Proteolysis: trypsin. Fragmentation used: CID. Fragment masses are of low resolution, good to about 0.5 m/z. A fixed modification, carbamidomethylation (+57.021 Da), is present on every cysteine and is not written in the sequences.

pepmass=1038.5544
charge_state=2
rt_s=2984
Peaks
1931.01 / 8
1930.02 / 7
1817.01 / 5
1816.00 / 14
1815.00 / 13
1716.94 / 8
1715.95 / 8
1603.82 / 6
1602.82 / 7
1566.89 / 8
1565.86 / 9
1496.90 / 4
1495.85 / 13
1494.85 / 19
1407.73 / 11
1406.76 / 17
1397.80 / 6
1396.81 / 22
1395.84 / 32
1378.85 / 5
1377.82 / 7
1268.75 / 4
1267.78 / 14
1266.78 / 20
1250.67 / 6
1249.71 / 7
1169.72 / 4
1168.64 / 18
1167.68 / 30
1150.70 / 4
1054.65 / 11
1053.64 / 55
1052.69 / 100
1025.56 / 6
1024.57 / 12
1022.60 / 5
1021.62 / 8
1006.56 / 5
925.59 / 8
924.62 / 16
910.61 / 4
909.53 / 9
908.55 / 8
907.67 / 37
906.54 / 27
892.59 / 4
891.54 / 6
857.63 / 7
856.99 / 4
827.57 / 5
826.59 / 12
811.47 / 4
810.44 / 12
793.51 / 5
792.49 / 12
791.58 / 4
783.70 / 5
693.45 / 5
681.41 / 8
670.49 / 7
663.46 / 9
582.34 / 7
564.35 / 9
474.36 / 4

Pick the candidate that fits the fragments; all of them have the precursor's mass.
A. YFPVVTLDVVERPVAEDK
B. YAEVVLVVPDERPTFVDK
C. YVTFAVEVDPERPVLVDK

Candidate C, YVTFAVEVDPERPVLVDK. Matching b and y ions: 3 for A, 5 for B and 23 for C.

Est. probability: 99%
Ions assigned: 1052.69 -> y9, 1053.64 -> y9 13C, 907.67 -> y16(2+), 1395.84 -> y12, 1167.68 -> y10, 1396.81 -> y12 13C, 1266.78 -> y11, 1494.85 -> y13, 1168.64 -> y10 13C, 1406.76 -> b12, 1267.78 -> y11 13C, 1816.00 -> b16 13C, 1495.85 -> y13 13C, 1815.00 -> b16, 792.49 -> b7-H2O, 1024.57 -> b9, 826.59 -> y7, 810.44 -> b7, 1407.73 -> b12 13C, 909.53 -> b8, 663.46 -> b6-H2O, 564.35 -> b5-H2O, 1565.86 -> y14, 681.41 -> b6, 1931.01 -> b17 13C, 1566.89 -> y14 13C, 1716.94 -> b15 13C, 1715.95 -> b15, 670.49 -> y6, 1930.02 -> b17, 1602.82 -> b14, 1249.71 -> y11-NH3, 582.34 -> b5, 1377.82 -> y12-H2O, 1603.82 -> b14 13C, 1025.56 -> b9 13C, 1250.67 -> b11, 891.54 -> b8-H2O, 827.57 -> y7 13C, 783.70 -> y14(2+), 1006.56 -> b9-H2O, 793.51 -> b7-H2O 13C, 811.47 -> b7 13C, 1150.70 -> y10-NH3, 910.61 -> b8 13C, 892.59 -> b8-H2O 13C, 856.99 -> y15(2+), 474.36 -> y4